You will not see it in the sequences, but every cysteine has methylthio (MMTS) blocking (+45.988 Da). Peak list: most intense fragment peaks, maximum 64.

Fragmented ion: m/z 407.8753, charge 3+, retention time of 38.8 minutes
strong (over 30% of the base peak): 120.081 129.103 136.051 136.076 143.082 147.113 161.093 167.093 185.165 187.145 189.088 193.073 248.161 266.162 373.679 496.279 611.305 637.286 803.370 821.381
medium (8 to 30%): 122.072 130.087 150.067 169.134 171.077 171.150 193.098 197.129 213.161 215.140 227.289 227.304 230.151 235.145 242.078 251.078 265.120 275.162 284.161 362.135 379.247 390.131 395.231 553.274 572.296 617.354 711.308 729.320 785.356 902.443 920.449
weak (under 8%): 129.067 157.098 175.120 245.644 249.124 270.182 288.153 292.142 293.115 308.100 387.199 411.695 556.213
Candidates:
1. STLVGH[Oxidation]DTFTK (likely)
Neutral mass: 1220.604 Da
Labelled peaks:
int(LV-CO): 185.165
a2: 161.093
b2: 189.088
y2: 248.161
int(TL-CO): 187.145
y1: 147.113
y1-H2O: 129.103
imm(F): 120.081
y7-H2O: 803.370
y7: 821.381
y6-H2O^2: 373.679
y4: 496.279
int(TL): 215.140
y1-NH3: 130.087
b3-H2O: 284.161
int(LV): 213.161
y2-H2O: 230.151
int(TL-H2O): 197.129
b2-H2O: 171.077
y3: 395.231
y8-H2O: 902.443
y8: 920.449
int(TF): 249.124
int(LVG): 270.182
int(VG): 157.098

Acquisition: Sample organism: Arabidopsis thaliana. Conditions of this sample: strain: Col-0; material: seedlings, 7-day-old; extract: streptavidin pull-down of biotinylated proteins, on-bead trypsin digest. Peptides were produced with trypsin as the protease. Instrument: Orbitrap Exploris 480, HCD.